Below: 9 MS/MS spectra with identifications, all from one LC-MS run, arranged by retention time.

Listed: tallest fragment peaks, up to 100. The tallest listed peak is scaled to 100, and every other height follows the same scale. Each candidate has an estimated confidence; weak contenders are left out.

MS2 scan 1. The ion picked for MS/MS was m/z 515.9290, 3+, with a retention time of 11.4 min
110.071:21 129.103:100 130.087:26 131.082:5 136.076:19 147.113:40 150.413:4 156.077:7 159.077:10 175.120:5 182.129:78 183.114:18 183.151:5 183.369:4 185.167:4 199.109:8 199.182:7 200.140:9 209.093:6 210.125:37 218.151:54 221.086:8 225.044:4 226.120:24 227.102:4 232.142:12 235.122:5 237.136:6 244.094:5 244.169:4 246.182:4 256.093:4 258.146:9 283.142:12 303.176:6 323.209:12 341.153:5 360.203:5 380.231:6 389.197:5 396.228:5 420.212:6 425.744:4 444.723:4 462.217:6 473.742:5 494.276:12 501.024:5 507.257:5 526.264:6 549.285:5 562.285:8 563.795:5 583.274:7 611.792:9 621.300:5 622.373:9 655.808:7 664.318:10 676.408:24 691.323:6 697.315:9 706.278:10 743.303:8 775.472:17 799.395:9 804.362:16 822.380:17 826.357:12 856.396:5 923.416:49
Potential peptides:
1) [-17.0265]-QVLGNKPENYSDAK, very likely
Theoretical neutral mass: 1544.7471 Da | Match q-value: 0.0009 | From protein: D-lactate dehydrogenase [cytochrome] 1, mitochondrial (DLD1, P32891) | Measured neutral mass: 1544.765 Da
Fragment ions: 129.103 (y1-H2O) | 130.087 (y1-NH3) | 136.076 (imm. Y) | 147.113 (y1) | 183.114 (a2) | 200.140 (y2-H2O) | 218.151 (y2) | 303.176 (b6-H2O²⁺) | 420.212 (y4) | 462.217 (y8²⁺) | 473.742 (b9-NH3²⁺) | 526.264 (y9²⁺) | 583.274 (y5) | 611.792 (y11²⁺) | 655.808 (b12-H2O²⁺) | 691.323 (b13-H2O²⁺) | 697.315 (y6) | 826.357 (y7) | 923.416 (y8)

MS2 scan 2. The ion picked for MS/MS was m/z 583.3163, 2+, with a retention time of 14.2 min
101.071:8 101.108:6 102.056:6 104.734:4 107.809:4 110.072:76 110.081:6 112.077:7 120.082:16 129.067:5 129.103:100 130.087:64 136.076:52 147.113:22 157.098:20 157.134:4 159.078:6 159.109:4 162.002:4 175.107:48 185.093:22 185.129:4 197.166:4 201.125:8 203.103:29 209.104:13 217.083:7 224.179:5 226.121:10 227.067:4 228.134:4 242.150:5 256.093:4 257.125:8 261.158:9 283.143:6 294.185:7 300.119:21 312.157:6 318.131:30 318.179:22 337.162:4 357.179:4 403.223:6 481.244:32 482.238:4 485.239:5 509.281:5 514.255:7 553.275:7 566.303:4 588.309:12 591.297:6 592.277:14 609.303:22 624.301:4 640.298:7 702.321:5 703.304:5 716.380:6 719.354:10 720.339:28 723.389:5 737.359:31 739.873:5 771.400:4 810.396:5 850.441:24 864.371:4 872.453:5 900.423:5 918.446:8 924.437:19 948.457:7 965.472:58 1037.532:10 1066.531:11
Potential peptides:
1) KLNSVDNTFK, near certain
Theoretical neutral mass: 1164.6139 Da | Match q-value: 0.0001 | From protein: Phenylalanine--tRNA ligase, mitochondrial (MSF1, P08425) | Measured neutral mass: 1164.618 Da
Fragment ions: 101.108 (a1) | 120.082 (imm. F) | 129.103 (y1-H2O) | 130.087 (y1-NH3) | 147.113 (y1) | 224.179 (b2-H2O) | 294.185 (y2) | 509.281 (y4) | 624.301 (y5) | 771.400 (b7) | 810.396 (y7) | 872.453 (b8) | 924.437 (y8) | 1037.532 (y9)
Further peaks fit a co-eluting peptide: TTDLQQYGNK (2+), giving 203.103 (b2) | 261.158 (y2) | 318.131 (b3) | 318.179 (y3) | 481.244 (y4) | 609.303 (y5) | 737.359 (y6) | 850.441 (y7) | 965.472 (y8)

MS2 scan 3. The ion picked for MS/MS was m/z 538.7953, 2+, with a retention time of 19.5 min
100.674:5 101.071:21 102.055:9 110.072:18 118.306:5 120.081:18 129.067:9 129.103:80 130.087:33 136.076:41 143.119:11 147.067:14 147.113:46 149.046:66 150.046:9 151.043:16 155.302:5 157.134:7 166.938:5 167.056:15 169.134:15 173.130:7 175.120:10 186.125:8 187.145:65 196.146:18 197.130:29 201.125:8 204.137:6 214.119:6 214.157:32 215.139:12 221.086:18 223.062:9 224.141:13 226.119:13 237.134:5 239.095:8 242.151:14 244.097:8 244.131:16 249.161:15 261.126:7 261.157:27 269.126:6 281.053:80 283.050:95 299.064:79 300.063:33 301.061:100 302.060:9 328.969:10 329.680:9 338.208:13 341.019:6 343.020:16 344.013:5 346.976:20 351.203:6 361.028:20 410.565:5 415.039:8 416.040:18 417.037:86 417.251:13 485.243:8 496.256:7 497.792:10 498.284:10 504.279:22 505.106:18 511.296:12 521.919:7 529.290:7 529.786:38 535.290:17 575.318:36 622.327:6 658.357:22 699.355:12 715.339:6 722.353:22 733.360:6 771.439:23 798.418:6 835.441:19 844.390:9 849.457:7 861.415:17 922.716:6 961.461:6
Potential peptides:
1) QLLM[+15.9949]ASGVNK, near certain
Theoretical neutral mass: 1075.5696 Da | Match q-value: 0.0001 | From protein: Aspartate--tRNA ligase, mitochondrial (MSD1, P15179) | Measured neutral mass: 1075.576 Da
Fragment ions: 101.071 (a1) | 129.103 (y1-H2O) | 130.087 (y1-NH3) | 147.113 (y1) | 214.157 (a2) | 224.141 (b2-H2O) | 242.151 (b2) | 244.131 (y2-NH3) | 261.157 (y2) | 338.208 (b3-NH3) | 417.251 (y4) | 485.243 (b4-NH3) | 504.279 (y5) | 529.786 (p-H2O²⁺) | 575.318 (y6) | 658.357 (y7-CH4SO) | 699.355 (b7-H2O) | 722.353 (y7) | 771.439 (y8-CH4SO) | 798.418 (b8-H2O) | 835.441 (y8)

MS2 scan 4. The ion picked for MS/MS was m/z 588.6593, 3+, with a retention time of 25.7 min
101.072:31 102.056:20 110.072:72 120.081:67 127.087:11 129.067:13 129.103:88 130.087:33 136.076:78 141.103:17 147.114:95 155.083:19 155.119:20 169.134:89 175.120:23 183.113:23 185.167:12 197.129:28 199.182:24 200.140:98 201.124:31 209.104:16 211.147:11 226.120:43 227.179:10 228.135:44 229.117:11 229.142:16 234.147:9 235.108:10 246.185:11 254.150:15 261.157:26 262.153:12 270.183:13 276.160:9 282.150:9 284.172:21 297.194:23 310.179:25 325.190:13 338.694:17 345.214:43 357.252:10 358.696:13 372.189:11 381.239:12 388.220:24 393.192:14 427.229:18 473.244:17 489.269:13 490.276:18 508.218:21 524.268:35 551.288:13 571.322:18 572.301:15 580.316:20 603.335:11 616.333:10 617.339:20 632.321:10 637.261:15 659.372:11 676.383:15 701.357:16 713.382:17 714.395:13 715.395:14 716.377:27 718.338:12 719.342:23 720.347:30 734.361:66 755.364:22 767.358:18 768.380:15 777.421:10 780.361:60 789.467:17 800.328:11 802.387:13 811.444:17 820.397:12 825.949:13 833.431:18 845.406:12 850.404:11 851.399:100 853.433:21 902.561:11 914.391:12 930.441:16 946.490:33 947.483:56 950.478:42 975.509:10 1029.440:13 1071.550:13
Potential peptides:
1) LPAGIHSLIQPESHHK, near certain
Theoretical neutral mass: 1762.9479 Da | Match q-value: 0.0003 | From protein: Exoribonuclease II, mitochondrial (DSS1, P39112) | Measured neutral mass: 1762.956 Da
Fragment ions: 101.072 (imm. Q) | 102.056 (imm. E) | 110.072 (imm. H) | 129.103 (y1-H2O) | 130.087 (y1-NH3) | 147.114 (y1) | 211.147 (b2) | 284.172 (y2) | 338.694 (b7²⁺) | 676.383 (b7) | 713.382 (y12²⁺) | 734.361 (y6) | 777.421 (y14²⁺) | 789.467 (b8) | 825.949 (y15²⁺) | 845.406 (y7-NH3) | 902.561 (b9) | 975.509 (y8) | 1071.550 (y9-NH3)
Further peaks fit a co-eluting peptide: AGPVAGSYYYK (2+), giving 129.067 (b2) | 226.120 (b3) | 310.179 (y2) | 325.190 (b4) | 473.244 (y3) | 780.361 (y6) | 851.399 (y7)

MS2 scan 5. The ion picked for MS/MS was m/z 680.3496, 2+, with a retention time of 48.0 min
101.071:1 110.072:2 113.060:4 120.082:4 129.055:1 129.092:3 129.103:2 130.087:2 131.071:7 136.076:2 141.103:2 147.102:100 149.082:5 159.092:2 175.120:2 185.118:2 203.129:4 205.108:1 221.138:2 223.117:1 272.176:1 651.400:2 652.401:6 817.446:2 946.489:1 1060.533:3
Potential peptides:
1) IWNESEVLVDR, very likely
Theoretical neutral mass: 1358.6830 Da | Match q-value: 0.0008 | From protein: IMPACT family member YDL177C (YDL177C, Q12257) | Measured neutral mass: 1358.685 Da
Fragment ions: 159.092 (imm. W) | 175.120 (y1) | 272.176 (a2) | 817.446 (y7) | 946.489 (y8) | 1060.533 (y9)

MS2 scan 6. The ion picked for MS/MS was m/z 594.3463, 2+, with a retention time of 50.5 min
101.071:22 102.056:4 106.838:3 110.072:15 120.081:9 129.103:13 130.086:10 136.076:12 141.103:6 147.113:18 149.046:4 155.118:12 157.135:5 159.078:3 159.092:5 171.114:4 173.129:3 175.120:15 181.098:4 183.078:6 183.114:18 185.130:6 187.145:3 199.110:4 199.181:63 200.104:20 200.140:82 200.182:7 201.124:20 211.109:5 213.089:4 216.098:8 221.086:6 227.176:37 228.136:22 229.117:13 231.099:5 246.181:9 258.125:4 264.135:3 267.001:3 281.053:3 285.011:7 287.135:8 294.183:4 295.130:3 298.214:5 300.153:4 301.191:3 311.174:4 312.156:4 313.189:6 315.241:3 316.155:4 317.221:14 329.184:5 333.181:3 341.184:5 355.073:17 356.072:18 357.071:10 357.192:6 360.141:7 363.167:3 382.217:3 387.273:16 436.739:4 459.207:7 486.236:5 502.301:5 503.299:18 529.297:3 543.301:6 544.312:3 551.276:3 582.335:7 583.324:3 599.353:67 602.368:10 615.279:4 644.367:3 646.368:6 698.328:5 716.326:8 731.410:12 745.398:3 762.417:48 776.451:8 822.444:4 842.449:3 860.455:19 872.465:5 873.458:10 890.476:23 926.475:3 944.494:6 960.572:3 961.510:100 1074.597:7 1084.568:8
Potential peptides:
1) LLAQYPDVLR, near certain
Theoretical neutral mass: 1186.6710 Da | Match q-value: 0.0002 | From protein: Arginine--tRNA ligase, mitochondrial (MSR1, P38714) | Measured neutral mass: 1186.678 Da
Fragment ions: 101.071 (imm. Q) | 136.076 (imm. Y) | 175.120 (y1) | 199.181 (a2) | 200.182 (a2 iso1) | 227.176 (b2) | 298.214 (b3) | 312.156 (PDV internal) | 313.189 (LAQ internal) | 363.167 (AQY internal) | 387.273 (y3) | 436.739 (y7-H2O²⁺) | 502.301 (y4) | 599.353 (y5) | 745.398 (y6-NH3) | 762.417 (y6) | 872.465 (y7-H2O) | 873.458 (y7-NH3) | 890.476 (y7) | 944.494 (y8-NH3) | 961.510 (y8) | 1074.597 (y9)

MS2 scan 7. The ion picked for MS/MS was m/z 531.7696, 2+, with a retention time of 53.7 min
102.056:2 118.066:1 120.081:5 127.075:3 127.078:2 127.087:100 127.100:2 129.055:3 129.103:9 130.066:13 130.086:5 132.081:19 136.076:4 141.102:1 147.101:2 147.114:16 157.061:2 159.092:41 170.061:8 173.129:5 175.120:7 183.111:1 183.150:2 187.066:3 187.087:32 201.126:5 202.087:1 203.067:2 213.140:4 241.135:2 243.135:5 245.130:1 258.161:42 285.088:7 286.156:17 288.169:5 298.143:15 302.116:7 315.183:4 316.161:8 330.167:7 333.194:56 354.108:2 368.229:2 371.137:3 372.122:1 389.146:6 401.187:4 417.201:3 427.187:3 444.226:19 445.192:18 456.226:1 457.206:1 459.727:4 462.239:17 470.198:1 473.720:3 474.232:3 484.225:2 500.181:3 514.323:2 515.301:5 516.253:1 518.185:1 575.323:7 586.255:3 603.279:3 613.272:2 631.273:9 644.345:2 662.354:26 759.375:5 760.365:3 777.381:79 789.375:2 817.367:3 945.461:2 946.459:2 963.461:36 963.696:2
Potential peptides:
1) VWDSIEWK, near certain
Theoretical neutral mass: 1061.5182 Da | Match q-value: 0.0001 | From protein: Small ribosomal subunit protein mS43 (MRP1, P10662) | Measured neutral mass: 1061.525 Da
Fragment ions: 102.056 (imm. E) | 129.103 (y1-H2O) | 130.086 (y1-NH3) | 147.114 (y1) | 159.092 (imm. W) | 173.129 (SI-CO internal) | 201.126 (SI internal) | 203.067 (DS internal) | 243.135 (IE internal) | 258.161 (a2) | 286.156 (b2) | 302.116 (WD internal) | 315.183 (y2-H2O) | 330.167 (SIE internal) | 333.194 (y2) | 371.137 (WDS-H2O internal) | 389.146 (WDS internal) | 401.187 (b3) | 444.226 (y3-H2O) | 445.192 (DSIE internal) | 462.239 (y3) | 473.720 (y7-NH3²⁺) | 575.323 (y4) | 644.345 (y5-H2O) | 662.354 (y5) | 759.375 (y6-H2O) | 777.381 (y6) | 945.461 (y7-H2O) | 946.459 (y7-H2O iso1) | 963.461 (y7)

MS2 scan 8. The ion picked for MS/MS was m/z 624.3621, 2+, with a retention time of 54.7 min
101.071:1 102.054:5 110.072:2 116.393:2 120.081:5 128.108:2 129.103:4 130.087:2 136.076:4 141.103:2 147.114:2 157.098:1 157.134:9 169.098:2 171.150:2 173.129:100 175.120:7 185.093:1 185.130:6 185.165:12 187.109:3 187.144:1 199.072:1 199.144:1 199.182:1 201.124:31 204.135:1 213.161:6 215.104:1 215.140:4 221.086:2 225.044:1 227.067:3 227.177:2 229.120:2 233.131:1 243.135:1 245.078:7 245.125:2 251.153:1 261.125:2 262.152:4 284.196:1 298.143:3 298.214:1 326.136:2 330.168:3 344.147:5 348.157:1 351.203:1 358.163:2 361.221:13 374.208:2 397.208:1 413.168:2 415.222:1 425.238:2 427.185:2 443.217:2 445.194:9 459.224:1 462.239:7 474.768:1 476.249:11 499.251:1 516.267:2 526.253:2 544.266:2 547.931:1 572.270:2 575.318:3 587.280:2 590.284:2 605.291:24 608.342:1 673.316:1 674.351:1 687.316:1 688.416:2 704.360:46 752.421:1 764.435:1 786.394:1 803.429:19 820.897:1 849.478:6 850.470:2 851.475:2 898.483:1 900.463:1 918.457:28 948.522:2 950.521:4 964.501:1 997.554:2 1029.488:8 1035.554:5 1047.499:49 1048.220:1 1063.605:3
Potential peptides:
1) IVSPYIIPSMK, very likely
Theoretical neutral mass: 1246.6995 Da | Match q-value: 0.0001 | From protein: Cytochrome b mRNA maturase bI2 (BI2, P03873) | Measured neutral mass: 1246.710 Da
Fragment ions: 129.103 (y1-H2O) | 130.087 (y1-NH3) | 136.076 (imm. Y) | 147.114 (y1) | 185.165 (a2) | 213.161 (b2) | 261.125 (y2-NH3) | 348.157 (y3-NH3) | 462.239 (y4) | 474.768 (y8²⁺) | 575.318 (y5) | 688.416 (y6) | 851.475 (y7) | 948.522 (y8) | 1035.554 (y9)
Further peaks fit a co-eluting peptide: SIEDVVEDVSR (2+), giving 175.120 (y1) | 201.124 (b2) | 262.152 (y2) | 330.168 (b3) | 361.221 (y3) | 445.194 (b4) | 476.249 (y4) | 544.266 (b5) | 605.291 (y5) | 704.360 (y6) | 803.429 (y7) | 918.457 (y8) | 1047.499 (y9)

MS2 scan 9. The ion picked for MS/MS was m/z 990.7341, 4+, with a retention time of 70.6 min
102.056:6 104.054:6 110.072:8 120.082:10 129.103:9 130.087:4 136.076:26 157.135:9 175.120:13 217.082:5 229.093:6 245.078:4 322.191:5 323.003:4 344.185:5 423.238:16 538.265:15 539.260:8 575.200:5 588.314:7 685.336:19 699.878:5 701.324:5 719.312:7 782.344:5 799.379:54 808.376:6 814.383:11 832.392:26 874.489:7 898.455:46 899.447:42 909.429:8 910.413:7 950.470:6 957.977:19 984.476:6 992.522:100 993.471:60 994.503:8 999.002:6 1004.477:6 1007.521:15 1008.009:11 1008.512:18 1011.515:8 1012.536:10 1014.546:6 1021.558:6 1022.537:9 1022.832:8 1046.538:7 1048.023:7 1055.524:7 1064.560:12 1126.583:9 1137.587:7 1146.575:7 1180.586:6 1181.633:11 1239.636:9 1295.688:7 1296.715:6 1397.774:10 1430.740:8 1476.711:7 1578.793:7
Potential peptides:
1) ESMENKLPLSLADKENNVIYSSEENNLVNFDTFR, very likely
Theoretical neutral mass: 3958.8895 Da | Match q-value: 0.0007 | From protein: Glycerol-3-phosphate dehydrogenase, mitochondrial (GUT2, P32191) | Measured neutral mass: 3958.907 Da
Fragment ions: 102.056 (a1) | 104.054 (imm. M) | 120.082 (imm. F) | 136.076 (imm. Y) | 175.120 (y1) | 217.082 (b2) | 322.191 (y2) | 423.238 (y3) | 538.265 (y4) | 685.336 (y5) | 719.312 (b6) | 782.344 (y6-NH3) | 799.379 (y6) | 814.383 (b7-H2O) | 832.392 (b7) | 898.455 (y7) | 994.503 (y8-NH3) | 1011.515 (y8) | 1239.636 (y10) | 1295.688 (b12-H2O)

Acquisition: The sample analysed here came from Saccharomyces cerevisiae. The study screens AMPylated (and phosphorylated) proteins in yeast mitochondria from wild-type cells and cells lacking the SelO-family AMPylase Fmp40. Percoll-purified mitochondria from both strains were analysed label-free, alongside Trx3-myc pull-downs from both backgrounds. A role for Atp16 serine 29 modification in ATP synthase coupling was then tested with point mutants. Experimental condition: material: mitochondria; genotype: fmp40 deletion; method: Orbitrap Exploris 480, DDA positive mode. Digestion of the proteins employed trypsin. The experiment used HCD for fragmentation.